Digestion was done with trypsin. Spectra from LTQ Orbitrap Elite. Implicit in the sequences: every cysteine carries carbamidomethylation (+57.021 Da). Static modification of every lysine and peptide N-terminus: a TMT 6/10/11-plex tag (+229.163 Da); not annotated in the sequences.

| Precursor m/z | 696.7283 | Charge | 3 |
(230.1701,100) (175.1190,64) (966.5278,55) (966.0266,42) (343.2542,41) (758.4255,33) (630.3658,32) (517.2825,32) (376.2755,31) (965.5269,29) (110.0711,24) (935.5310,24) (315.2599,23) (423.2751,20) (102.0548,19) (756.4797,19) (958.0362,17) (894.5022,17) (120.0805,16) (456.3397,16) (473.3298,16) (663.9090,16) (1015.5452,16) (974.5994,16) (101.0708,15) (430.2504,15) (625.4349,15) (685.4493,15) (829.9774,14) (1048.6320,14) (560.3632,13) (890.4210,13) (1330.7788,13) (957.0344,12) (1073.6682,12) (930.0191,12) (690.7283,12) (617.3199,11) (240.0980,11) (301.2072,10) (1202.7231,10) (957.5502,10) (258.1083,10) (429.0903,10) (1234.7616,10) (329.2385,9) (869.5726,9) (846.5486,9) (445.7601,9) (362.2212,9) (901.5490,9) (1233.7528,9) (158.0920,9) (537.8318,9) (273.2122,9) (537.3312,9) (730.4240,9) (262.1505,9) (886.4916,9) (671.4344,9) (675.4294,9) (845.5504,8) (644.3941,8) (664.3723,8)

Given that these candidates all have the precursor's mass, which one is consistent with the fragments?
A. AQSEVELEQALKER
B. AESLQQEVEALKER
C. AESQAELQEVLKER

Candidate B, AESLQQEVEALKER. Matched fragment ions of the b and y series: 6 for A, 17 for B and 7 for C.

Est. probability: 0.99
Ions assigned: intact tag 230.1701; y1 175.1190; b5 758.4255; b4 630.3658; b3 517.2825; y5^2+ 423.2751; imm E 102.0548; y4-H2O 756.4797; y13^2+ 894.5022; b7 1015.5452; y6 974.5994; imm Q 101.0708; b2 430.2504; y12^2+ 829.9774; y9 1330.7788; y7 1073.6682; parent-H2O^3+ 690.7283; b1 301.2072; y8 1202.7231; b13^2+ 957.5502; y1-NH3 158.0920; y7^2+ M+1 537.8318; a1 273.2122; y7^2+ 537.3312; b6 886.4916; internal EALK 671.4344; y5 845.5504; y3-NH3 644.3941